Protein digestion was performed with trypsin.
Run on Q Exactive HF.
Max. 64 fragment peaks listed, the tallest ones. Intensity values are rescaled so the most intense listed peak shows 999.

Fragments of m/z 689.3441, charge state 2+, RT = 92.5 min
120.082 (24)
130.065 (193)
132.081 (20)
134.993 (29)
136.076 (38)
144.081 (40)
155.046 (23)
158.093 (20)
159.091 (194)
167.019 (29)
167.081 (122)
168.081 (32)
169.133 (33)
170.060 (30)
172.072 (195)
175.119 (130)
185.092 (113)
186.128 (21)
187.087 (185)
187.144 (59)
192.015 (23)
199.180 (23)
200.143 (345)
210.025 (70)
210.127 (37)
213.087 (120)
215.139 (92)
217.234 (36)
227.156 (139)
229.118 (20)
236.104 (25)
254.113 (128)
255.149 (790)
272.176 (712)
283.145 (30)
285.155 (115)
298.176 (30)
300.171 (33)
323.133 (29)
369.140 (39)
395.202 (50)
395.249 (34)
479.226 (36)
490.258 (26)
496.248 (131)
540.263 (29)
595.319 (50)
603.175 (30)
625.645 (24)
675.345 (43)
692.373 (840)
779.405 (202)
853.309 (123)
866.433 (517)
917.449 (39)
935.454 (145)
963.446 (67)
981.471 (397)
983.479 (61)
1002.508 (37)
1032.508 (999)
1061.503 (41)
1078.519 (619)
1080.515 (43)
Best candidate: WLPS[+27.9949]SSPVTGYR 90%
Mods: formylation on S4 | Chemical formula: C63H92N16O19 | Calculated monoisotopic mass: 1376.6725 Da | Explained intensity: 51% | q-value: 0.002 | Stretches of unproven order: W1-L2, G10-Y11
Peak annotations: imm(Y) 136.076, y1-NH3 158.093, imm(W) 159.091, internal SP-H2O 167.081, y1 175.119, internal SP 185.092, internal PS[+27.9949] 213.087, a2 272.176, internal PVT 298.176, b2 300.171, y3 395.202, y4-NH3 479.226, y4 496.248, y5 595.319, y6-NH3 675.345, y6 692.373, y7 779.405, y8 866.433, y9-H2O 963.446, y9 981.471, b9 983.479, y10-NH3 1061.503, y10 1078.519